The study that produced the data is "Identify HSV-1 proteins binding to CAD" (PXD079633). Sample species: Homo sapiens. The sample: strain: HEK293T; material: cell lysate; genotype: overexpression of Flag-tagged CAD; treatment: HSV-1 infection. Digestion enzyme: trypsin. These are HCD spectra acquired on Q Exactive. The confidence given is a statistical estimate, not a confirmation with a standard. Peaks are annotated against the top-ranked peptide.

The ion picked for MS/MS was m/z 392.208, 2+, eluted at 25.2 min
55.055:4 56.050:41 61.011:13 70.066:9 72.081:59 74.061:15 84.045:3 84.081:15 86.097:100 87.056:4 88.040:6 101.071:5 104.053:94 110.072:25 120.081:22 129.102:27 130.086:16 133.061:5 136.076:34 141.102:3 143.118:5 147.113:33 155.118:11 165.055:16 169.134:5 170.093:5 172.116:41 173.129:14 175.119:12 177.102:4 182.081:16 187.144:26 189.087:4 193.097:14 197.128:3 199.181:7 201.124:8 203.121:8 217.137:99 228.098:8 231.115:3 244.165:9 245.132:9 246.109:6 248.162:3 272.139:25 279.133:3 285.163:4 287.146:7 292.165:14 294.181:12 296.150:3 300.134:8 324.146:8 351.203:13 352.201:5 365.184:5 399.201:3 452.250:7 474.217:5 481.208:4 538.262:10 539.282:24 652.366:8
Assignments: 147.11 y1 | 294.18 y2 | 351.20 y3 | 452.25 y4 | 539.28 y5 | 652.37 y6 | 245.13 b2 | 129.10 y1-H2O | 130.09 y1-NH3 | 217.14 a2 | 173.13 int. LS-CO | 189.09 int. ST | 201.12 int. LS | 228.10 int. STG-H2O | 246.11 int. STG | 74.06 imm T | 84.08 imm K-NH3 | 86.10 imm L/I | 104.05 imm M | 120.08 imm F
Peptide matches: {"MLSTGFK": "95%"}
Elemental formula: C35H58N8O10S
Theoretical neutral mass: 782.3997 Da
Matched intensity: 51%
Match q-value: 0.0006
Observed mass: 782.401 Da
Residues the ladder does not order: none